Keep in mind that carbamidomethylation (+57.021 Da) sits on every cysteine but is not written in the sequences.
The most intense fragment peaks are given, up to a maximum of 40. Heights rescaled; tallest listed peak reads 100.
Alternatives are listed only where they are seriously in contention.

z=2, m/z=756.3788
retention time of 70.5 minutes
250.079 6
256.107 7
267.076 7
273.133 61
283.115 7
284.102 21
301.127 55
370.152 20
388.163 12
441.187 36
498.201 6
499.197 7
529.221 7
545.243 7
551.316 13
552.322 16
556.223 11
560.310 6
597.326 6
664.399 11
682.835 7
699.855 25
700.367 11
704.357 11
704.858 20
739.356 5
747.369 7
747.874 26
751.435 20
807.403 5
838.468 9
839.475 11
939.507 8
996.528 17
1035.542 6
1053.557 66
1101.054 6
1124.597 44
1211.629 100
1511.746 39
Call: NWSAGGTSSISGLFK
Certainty: 99%
Other possibilities: none found
Mods: none
Elemental formula: C67H102N18O22
Calculated mass: 1510.7416 Da
Cleavages seen: 9 of 14
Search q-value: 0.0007
Neutral mass: 1510.743 Da
Fragment annotation: [(1211.629, "y13"), (1053.557, "y11"), (273.133, "a2"), (301.127, "b2"), (1124.597, "y12"), (1511.746, "precursor"), (441.187, "b4-H2O"), (747.874, "precursor-NH3²⁺"), (284.102, "b2-NH3"), (370.152, "b3-H2O"), (751.435, "y7"), (996.528, "y10"), (551.316, "y5"), (388.163, "b3"), (664.399, "y6"), (556.223, "b6-NH3"), (838.468, "y8"), (939.507, "y9"), (499.197, "b5-NH3"), (747.369, "precursor-H2O²⁺"), (283.115, "b2-H2O"), (1035.542, "y11-H2O"), (498.201, "b5-H2O")]

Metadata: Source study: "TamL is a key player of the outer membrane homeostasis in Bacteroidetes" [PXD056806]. Derived from Flavobacterium johnsoniae. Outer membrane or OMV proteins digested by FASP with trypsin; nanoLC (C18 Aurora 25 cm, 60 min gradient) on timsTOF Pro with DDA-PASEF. Recorded for this sample: medium: CYE medium. Protein digestion was performed with trypsin. Mass spectrometer: timsTOF Pro.